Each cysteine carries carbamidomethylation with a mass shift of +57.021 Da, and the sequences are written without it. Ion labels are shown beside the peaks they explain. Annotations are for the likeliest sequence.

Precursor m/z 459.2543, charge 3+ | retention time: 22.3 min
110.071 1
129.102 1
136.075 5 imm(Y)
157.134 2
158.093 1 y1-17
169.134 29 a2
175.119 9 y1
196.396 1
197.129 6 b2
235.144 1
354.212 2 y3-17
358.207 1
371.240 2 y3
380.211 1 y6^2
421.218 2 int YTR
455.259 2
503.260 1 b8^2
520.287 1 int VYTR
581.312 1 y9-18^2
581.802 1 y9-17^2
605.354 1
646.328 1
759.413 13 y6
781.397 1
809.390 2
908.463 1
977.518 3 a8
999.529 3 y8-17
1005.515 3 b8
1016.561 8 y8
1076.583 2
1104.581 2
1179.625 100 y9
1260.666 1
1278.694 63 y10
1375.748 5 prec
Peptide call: PVYTRPQYPVR
P(correct): 0.99
Also possible: none
Molecular formula: C64H98N18O16; Error: +0.2 ppm; Matched intensity: 92%; Bond coverage: 6 of 10; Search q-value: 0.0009; From protein: DUF7907 domain-containing protein (SMACR_09233, A0A8S8ZDT7); Protein positions: 196-206; Species: Sordaria macrospora; Observed mass: 1374.741 Da

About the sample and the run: This sample is of Sordaria macrospora origin. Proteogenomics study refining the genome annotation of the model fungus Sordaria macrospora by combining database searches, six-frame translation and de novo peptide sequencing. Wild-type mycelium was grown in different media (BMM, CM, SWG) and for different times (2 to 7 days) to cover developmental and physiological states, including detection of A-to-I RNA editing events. The sample: strain: R19027 (wild type); genotype: wild type; genome: PRJNA391581; material: mycelium; time: 7 days; medium: BMM liquid medium; method: trypsin digestion, pH 8. The digest was prepared with trypsin.